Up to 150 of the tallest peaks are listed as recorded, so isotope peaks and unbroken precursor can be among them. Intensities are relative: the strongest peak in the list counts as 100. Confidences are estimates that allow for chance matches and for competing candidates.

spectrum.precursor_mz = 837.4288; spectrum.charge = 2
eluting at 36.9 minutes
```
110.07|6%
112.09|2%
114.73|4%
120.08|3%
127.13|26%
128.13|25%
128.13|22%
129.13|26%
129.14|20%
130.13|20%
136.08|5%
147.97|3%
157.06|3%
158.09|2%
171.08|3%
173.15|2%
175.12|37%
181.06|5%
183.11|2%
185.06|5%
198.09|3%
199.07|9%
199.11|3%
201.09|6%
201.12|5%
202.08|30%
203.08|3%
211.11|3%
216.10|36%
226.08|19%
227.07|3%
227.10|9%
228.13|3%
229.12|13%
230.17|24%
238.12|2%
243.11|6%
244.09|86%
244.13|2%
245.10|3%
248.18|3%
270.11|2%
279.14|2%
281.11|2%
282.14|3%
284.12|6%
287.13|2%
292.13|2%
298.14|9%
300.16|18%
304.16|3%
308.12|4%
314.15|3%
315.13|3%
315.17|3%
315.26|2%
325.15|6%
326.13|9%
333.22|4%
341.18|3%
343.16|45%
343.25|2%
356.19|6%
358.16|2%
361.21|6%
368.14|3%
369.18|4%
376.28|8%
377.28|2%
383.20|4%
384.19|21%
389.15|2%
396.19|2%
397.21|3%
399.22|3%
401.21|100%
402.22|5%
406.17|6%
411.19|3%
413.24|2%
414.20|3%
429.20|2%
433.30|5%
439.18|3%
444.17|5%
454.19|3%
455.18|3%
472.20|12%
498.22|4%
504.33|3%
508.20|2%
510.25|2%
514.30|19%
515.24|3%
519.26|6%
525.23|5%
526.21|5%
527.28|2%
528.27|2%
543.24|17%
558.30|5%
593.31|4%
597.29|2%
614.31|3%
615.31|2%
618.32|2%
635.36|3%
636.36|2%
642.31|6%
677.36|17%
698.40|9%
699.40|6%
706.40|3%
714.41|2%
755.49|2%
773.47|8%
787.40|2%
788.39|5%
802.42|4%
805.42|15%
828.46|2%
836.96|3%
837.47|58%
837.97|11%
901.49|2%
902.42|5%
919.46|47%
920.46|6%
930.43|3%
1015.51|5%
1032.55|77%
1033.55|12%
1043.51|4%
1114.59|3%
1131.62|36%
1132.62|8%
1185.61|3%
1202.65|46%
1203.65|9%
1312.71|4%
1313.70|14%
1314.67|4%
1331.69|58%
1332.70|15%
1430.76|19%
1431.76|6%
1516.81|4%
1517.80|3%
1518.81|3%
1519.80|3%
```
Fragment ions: {"112.09": "immonium R-NH3", "127.13": "reporter", "128.13": "reporter", "128.13": "reporter", "129.13": "reporter", "129.14": "reporter", "130.13": "reporter", "136.08": "immonium Y", "158.09": "y1-NH3", "175.12": "y1", "199.11": "internal PE-CO", "201.09": "internal EA", "201.12": "internal EV-CO", "211.11": "internal EV-H2O", "216.10": "a2", "226.08": "b2-H2O", "227.07": "b2-NH3", "227.10": "internal PE", "228.13": "internal LN", "229.12": "internal EV", "243.11": "internal NQ", "244.09": "b2", "245.10": "b2+i", "282.14": "internal VEA-H2O", "287.13": "y2-NH3", "292.13": "internal QY", "300.16": "internal VEA", "304.16": "y2", "315.17": "a3", "325.15": "b3-H2O", "326.13": "b3-NH3", "343.16": "b3", "356.19": "internal LNQ", "358.16": "internal EVE", "383.20": "y3-H2O", "384.19": "y3-NH3", "399.22": "internal VEAV", "401.21": "y3", "402.22": "y3+i", "406.17": "internal NQY", "413.24": "internal EAVL", "429.20": "internal EVEA", "454.19": "b4-H2O", "455.18": "b4-NH3", "472.20": "b4", "514.30": "y4", "515.24": "a5", "519.26": "internal LNQY", "525.23": "b5-H2O", "526.21": "b5-NH3", "543.24": "b5", "593.31": "y10-NH3(2+)", "614.31": "a6", "615.31": "a6+i", "642.31": "b6", "677.36": "y5", "788.39": "y6-NH3", "805.42": "y6", "919.46": "y7", "920.46": "y7+i", "1015.51": "y8-NH3", "1032.55": "y8", "1033.55": "y8+i", "1114.59": "y9-NH3", "1131.62": "y9", "1132.62": "y9+i", "1202.65": "y10", "1203.65": "y10+i", "1314.67": "y11-NH3", "1331.69": "y11", "1332.70": "y11+i", "1430.76": "y12", "1431.76": "y12+i"}
Assignment: NEVEAVLNQYIPER 0.99
Precursor mass error: +0.6 ppm | Matched intensity: 74% | Cleavages seen: 12 of 13

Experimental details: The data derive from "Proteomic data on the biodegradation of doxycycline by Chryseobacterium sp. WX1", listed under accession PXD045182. The biological material was derived from Chryseobacterium sp. P567. Sample conditions: strain: WX1; material: cells; time: 24 h; medium: doxycycline degradation medium. Proteins were cut into peptides with trypsin. Acquisition: HCD on Orbitrap Exploris 480.